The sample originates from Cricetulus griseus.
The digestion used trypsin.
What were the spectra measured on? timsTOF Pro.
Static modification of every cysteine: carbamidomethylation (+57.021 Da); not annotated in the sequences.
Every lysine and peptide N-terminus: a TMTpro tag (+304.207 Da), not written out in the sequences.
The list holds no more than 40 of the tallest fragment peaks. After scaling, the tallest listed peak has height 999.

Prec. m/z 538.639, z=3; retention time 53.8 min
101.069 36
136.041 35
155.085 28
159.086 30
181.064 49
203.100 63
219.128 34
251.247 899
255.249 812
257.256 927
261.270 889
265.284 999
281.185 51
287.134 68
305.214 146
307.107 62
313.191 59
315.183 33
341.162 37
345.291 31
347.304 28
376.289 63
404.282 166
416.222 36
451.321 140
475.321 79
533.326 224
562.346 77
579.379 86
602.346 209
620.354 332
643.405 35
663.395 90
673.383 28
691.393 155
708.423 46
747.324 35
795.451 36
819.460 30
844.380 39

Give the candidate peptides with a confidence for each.
VESAQSEQK
ID confidence: 0.99

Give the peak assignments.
[(287.13, "internal SAQ"), (305.21, "tag ion"), (376.29, "a(1)"), (404.28, "b(1)"), (451.32, "y(1)"), (533.33, "b(2)"), (562.35, "y(2)-17"), (579.38, "y(2)"), (602.35, "b(3)-18"), (620.35, "b(3)"), (673.38, "b(4)-18"), (691.39, "b(4)"), (708.42, "y(3)"), (795.45, "y(4)"), (819.46, "b(5)")]

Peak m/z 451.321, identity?
The ion y(1) gives the peak at m/z 451.321; it corresponds to the last residue (K), charge 1+.

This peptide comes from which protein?
Nuclear cap-binding protein subunit 1 (Ncbp1, A0A8C2MCE4), residues 700 to 708 (shared; other genes: 2).